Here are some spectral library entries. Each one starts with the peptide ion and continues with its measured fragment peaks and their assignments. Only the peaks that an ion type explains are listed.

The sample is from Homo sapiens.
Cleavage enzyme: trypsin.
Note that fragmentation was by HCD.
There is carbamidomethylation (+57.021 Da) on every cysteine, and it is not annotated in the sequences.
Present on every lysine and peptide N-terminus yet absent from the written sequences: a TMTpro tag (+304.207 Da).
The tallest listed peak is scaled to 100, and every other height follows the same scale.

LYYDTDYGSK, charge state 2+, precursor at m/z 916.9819
136.076: 9 Imm-Y | 305.215: 47 tag ion | 390.305: 43 a1+ | 418.299: 100 b1+ | 442.160: 4 internal YYD | 451.321: 31 y1+ | 495.173: 3 internal YDTD | 538.353: 17 y2+ |
553.368: 12 a2+ | 581.362: 46 b2+ | 595.374: 41 y3+ | 716.429: 11 a3+ | 744.424: 21 b3+ | 758.437: 63 y4+ | 859.452: 53 b4+ | 873.462: 14 y5+ |
960.501: 8 b5+ | 974.509: 30 y6+ | 1057.517: 4 b6-H2O+ | 1075.526: 52 b6+ | 1089.537: 21 y7+ | 1210.600: 7 a7+ | 1238.590: 14 b7+ | 1252.600: 17 y8+ |
1295.609: 8 b8+ | 1354.643: 3 a9+ | 1382.647: 6 b9+ | 1415.659: 17 y9+
How sure: 0.99